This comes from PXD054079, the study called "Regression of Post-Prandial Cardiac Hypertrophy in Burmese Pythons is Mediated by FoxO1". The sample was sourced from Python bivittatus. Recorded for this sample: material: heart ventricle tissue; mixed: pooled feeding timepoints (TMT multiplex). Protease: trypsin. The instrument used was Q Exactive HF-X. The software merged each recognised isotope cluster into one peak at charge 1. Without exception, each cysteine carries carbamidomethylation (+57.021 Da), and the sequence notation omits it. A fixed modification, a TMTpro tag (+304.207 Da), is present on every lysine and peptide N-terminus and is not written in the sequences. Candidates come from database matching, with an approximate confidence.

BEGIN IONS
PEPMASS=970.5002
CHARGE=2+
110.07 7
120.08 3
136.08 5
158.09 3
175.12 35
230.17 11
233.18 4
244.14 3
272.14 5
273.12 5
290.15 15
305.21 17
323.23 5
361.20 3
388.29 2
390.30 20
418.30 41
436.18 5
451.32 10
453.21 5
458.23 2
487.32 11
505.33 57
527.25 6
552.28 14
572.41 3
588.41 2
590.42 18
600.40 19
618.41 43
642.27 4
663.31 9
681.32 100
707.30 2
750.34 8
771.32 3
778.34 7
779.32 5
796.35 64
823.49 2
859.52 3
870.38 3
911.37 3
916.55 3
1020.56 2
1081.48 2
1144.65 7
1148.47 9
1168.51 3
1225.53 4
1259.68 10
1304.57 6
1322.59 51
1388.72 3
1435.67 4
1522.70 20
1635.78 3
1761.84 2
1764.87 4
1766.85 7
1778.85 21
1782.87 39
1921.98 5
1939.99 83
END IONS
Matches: {"ISIPGSGLDN(deam)EVYDR": "99%"}
Matched intensity: 81% | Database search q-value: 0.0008 | From protein: Collagen alpha-1(XVIII) chain (COL18A1, A0A9F2WEF8) | Position in protein: 922-936 | Organism: Python bivittatus | Observed mass: 1938.986 Da | Order not shown by the fragments: none
Peak labels: imm. Y 136.08, y1-NH3 158.09, y1 175.12, y2-H2O 272.14, y2-NH3 273.12, y2 290.15, intact tag 305.21, a1 390.30, b1 418.30, y3-NH3 436.18, y3 453.21, b2-H2O 487.32, b2 505.33, int. PGSGLD 527.25, y4 552.28, a3 590.42, b3-H2O 600.40, b3 618.41, y5-H2O 663.31, y5 681.32, y6-H2O 778.34, y6-NH3 779.32, y6 796.35, b6 859.52, y7 911.37, b7 916.55, y9 1081.48, b9 1144.65, y10 1168.51, y11 1225.53, b10 1259.68, y12-H2O 1304.57, y12 1322.59, b11 1388.72, y13 1435.67, y14 1522.70, prec 1939.99